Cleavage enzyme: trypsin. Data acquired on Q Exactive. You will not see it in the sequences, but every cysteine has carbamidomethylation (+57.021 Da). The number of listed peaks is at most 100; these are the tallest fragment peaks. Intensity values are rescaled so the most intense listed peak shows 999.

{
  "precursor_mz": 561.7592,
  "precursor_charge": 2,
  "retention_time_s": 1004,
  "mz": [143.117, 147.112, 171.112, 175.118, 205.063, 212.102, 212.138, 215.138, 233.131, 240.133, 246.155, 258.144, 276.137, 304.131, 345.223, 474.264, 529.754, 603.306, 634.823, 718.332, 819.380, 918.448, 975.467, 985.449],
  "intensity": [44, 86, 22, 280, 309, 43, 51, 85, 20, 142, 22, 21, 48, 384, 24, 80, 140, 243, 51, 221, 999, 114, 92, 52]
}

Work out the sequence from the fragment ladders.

At charge 2+, a precursor m/z of 561.7592 gives a neutral mass of 1121.504 Da.

Start at 19.018 (water plus a proton) and follow the y series from the C-terminus:
y1 175.118: +156.100 = R
y2 246.155: +71.037 = A
y3 345.223: +99.068 = V
y4 474.264: +129.041 = E
y5 603.306: +129.042 = E
y6 718.332: +115.026 = D
y7 819.380: +101.048 = T
y8 918.448: +99.068 = V
y9 975.467: +57.019 = G
Beyond the last y ion, up to the whole peptide (MH+): 147.04 = M(+15.99)

b series, N-terminal residue first, counted from a proton (1.007):
b2 205.063: +204.056 = tentatively G + M(+15.99), order unknown
b3 304.131: +99.068 = V

The matched peptide is M(+15.99)GVTDEEVAR, calculated mass 1121.502 Da.

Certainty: very strong
Annotated peaks: y7 at 819.380 | b3 at 304.131 | b2 at 205.063 | y1 at 175.118 | y5 at 603.306 | y6 at 718.332 | b3-CH4SO at 240.133 | precursor-CH4SO^2 at 529.754 | y8 at 918.448 | y9 at 975.467 | y4 at 474.264 | a3 at 276.137 | int. VA-CO at 143.117 | y3 at 345.223 | y2 at 246.155 | int. VA at 171.112 | int. GVT at 258.144